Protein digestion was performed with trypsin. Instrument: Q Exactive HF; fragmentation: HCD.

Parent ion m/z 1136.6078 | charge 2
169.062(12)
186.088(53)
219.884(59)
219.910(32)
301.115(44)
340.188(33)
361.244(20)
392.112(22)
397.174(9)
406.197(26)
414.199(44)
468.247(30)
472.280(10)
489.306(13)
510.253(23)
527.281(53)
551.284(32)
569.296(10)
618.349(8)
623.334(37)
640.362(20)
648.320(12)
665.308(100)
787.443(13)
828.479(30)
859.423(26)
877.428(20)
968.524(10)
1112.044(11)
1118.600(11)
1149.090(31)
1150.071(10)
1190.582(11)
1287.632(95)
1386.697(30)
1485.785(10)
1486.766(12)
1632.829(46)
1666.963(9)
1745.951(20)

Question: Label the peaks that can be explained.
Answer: 169.06 -> b2-NH3; 186.09 -> b2; 301.12 -> b3; 397.17 -> b4-NH3; 414.20 -> b4; 510.25 -> b5-NH3; 527.28 -> b5; 623.33 -> b6-NH3; 640.36 -> b6; 665.31 -> y5; 787.44 -> b7; 1190.58 -> y9; 1287.63 -> y10; 1386.70 -> y11; 1485.79 -> y12; 1632.83 -> y13; 1745.95 -> y14

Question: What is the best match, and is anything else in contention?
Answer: NADILIFVVPHQFIPNFC(+57.02)K
Match probability: 0.99
Alternatives: none

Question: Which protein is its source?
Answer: Glycerol-3-phosphate dehydrogenase [NAD(+)], cytoplasmic (Gpdh1, P13706), residues 86 to 104.

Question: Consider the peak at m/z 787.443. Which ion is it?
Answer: The m/z 787.443 peak is b7, meaning the first 7 residues (NADILIF), charge 1+.

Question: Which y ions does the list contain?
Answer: y5, y9, y10, y11, y12, y13 and y14.

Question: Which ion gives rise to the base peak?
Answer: Ion: y5. m/z: 665.308. Corresponds to the last 5 residues (PNFCK), charge 1+.